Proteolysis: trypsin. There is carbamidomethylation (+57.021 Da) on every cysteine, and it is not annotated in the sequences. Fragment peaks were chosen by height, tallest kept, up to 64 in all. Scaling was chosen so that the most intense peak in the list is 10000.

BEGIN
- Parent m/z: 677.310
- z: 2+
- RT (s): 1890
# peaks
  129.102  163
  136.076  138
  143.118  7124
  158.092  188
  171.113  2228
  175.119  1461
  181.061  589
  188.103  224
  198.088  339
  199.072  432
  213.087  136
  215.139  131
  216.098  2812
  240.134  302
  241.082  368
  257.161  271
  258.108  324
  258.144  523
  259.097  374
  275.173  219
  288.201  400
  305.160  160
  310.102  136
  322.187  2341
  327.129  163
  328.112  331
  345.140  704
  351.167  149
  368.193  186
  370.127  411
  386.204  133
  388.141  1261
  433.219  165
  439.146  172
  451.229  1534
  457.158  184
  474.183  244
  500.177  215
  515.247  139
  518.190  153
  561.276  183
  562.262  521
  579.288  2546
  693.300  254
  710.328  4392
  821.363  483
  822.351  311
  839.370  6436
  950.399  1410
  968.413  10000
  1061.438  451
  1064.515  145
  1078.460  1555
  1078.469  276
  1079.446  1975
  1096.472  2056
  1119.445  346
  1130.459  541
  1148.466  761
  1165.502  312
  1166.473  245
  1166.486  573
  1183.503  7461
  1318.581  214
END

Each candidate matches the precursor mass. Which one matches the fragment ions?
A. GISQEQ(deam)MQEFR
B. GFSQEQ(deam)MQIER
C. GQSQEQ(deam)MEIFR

Result: A, GISQEQ(deam)MQEFR.

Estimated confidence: 99%
Fragment assignments:
m/z 175.119: y(1)
m/z 322.187: y(2)
m/z 451.229: y(3)
m/z 579.288: y(4)
m/z 710.328: y(5)
m/z 839.370: y(6)
m/z 968.413: y(7)
m/z 1096.472: y(8)
m/z 1183.503: y(9)
m/z 171.113: b(2)
m/z 258.144: b(3)
m/z 386.204: b(4)
m/z 515.247: b(5)
m/z 158.092: y(1)-NH3
m/z 305.160: y(2)-NH3
m/z 433.219: y(3)-H2O
m/z 561.276: y(4)-H2O
m/z 562.262: y(4)-NH3
m/z 693.300: y(5)-NH3
m/z 821.363: y(6)-H2O
m/z 822.351: y(6)-NH3
m/z 950.399: y(7)-H2O
m/z 1078.460: y(8)-H2O
m/z 1079.446: y(8)-NH3
m/z 1165.502: y(9)-H2O
m/z 1166.473: y(9)-NH3
m/z 240.134: b(3)-H2O
m/z 368.193: b(4)-H2O
m/z 143.118: a(2)
m/z 188.103: internal-SQ-CO
m/z 198.088: internal-SQ-H2O
m/z 216.098: internal-SQ
m/z 258.108: internal-QE
m/z 327.129: internal-SQE-H2O
m/z 345.140: internal-SQE
m/z 474.183: internal-SQEQ(deam)
m/z 518.190: internal-QEQ(deam)M